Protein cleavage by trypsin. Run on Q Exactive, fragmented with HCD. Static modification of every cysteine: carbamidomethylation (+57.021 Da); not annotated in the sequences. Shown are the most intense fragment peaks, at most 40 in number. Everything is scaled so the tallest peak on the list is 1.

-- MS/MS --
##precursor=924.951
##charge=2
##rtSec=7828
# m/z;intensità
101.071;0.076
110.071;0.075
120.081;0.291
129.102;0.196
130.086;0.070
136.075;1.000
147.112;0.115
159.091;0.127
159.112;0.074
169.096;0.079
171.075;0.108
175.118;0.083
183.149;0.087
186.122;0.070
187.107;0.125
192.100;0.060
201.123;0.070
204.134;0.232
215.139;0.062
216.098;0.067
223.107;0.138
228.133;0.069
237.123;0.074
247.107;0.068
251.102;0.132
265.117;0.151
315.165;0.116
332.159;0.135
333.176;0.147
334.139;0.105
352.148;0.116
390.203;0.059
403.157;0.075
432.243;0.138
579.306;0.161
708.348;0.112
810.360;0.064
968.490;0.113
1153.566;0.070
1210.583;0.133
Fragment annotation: 147.112: y1, 204.134: y2, 333.176: y3, 432.243: y4, 579.306: y5, 708.348: y6, 968.490: y8, 1153.566: y11, 187.107: b2, 810.360: b9, 129.102: y1-H2O, 130.086: y1-NH3, 186.122: y2-H2O, 315.165: y3-H2O, 169.096: b2-H2O, 332.159: b3-H2O, 159.112: a2, 216.098: int(TGG), 223.107: int(SY-CO), 237.123: int(YT-CO), 247.107: int(YT-H2O), 251.102: int(SY), 265.117: int(YT), 334.139: int(SYT-H2O), 352.148: int(SYT), 390.203: int(FLE), 120.081: Imm-F, 136.075: Imm-Y
Top hit: VSYTSTGGGAFLEFVEGK, probability 99%
Mods: none
Elemental formula: C84H125N19O28
Matched intensity: 80%
Backbone bonds with an ion: 10 of 17
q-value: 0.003
Order not fixed by the main ion series: V1-S2, Y3-G7, F11-L12